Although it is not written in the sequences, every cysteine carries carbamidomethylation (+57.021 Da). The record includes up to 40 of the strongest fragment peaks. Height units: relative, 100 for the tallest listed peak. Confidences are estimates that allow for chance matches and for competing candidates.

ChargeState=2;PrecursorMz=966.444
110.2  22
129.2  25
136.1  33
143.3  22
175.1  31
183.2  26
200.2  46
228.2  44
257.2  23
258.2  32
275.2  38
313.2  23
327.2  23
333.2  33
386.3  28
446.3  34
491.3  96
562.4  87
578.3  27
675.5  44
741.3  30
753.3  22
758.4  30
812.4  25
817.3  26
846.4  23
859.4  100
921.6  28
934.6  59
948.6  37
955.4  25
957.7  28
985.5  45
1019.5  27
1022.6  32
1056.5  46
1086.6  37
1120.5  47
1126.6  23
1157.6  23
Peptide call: LNW[Dioxidation]NTNATYM[Oxidation]IASEQK
Confidence: 0.90
Competing matches: none found
Modified residues: dioxidation on W3 and oxidation on M10
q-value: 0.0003
Fragment ions: {"129.2": "y1-H2O", "136.1": "Imm-Y", "200.2": "a2", "228.2": "b2", "257.2": "y2-H2O", "258.2": "y2-NH3", "275.2": "y2", "386.3": "y3-H2O", "446.3": "b3", "491.3": "y4", "562.4": "y5", "675.5": "y6", "758.4": "b6-NH3", "846.4": "b7", "957.7": "precursor-H2O^2+", "985.5": "y8", "1086.6": "y9", "1157.6": "y10"}

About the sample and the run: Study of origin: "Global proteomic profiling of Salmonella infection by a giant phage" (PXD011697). Enzymatic digestion was performed using trypsin. Source instrument: Orbitrap Fusion Lumos. Fragments were measured at unit resolution, so match them within 0.5 m/z.